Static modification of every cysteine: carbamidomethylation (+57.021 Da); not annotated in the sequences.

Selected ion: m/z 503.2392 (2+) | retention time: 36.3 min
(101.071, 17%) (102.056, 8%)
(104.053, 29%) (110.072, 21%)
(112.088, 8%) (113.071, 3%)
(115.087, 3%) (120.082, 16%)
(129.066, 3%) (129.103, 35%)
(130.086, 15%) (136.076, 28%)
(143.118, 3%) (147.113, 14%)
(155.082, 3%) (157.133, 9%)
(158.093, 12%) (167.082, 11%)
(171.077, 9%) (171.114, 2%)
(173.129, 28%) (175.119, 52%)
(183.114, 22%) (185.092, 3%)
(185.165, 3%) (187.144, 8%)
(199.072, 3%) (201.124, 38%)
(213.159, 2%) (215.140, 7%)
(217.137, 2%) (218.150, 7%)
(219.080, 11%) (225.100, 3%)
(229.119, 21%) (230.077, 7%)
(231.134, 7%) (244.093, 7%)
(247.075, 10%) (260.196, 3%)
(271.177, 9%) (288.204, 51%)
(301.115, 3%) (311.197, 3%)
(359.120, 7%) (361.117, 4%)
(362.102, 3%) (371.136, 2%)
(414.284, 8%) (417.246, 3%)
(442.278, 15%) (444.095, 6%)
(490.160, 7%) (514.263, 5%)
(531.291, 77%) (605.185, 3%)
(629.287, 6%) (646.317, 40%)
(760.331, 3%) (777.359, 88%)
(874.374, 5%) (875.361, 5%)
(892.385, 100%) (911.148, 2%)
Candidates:
1. IDMDNELR [99%]
Mods: none | Chemical formula: C40H68N12O16S | Theoretical neutral mass: 1004.4597 Da | Share of listed intensity explained: 65% | Source protein: SSD domain-containing protein (HMPREF9195_01202, A0AA87NQB9) | Location: 29-36 | Observed mass: 1004.464 Da | Order not fixed by the main ion series: none
Interpreted peaks: 892.385 (y7); 777.359 (y6); 531.291 (y4); 175.119 (y1); 288.204 (y2); 646.317 (y5); 201.124 (a2); 104.053 (imm. M); 229.119 (b2); 158.093 (y1-NH3); 219.080 (internal-DM-CO); 247.075 (internal-DM); 271.177 (y2-NH3); 102.056 (imm. E); 112.088 (imm. R-NH3); 359.120 (internal-DNE); 244.093 (internal-NE); 490.160 (internal-MDNE); 230.077 (internal-DN); 629.287 (y5-NH3); 514.263 (y4-NH3); 875.361 (y7-NH3); 874.374 (y7-H2O); 361.117 (internal-MDN); 417.246 (y3); 362.102 (internal-DMD); 760.331 (y6-NH3)

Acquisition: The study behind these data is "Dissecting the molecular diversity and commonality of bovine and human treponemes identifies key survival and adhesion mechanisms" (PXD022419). Experimental condition: material: cell pellet. Proteins were cut into peptides with trypsin. The instrument in this experiment was Q Exactive.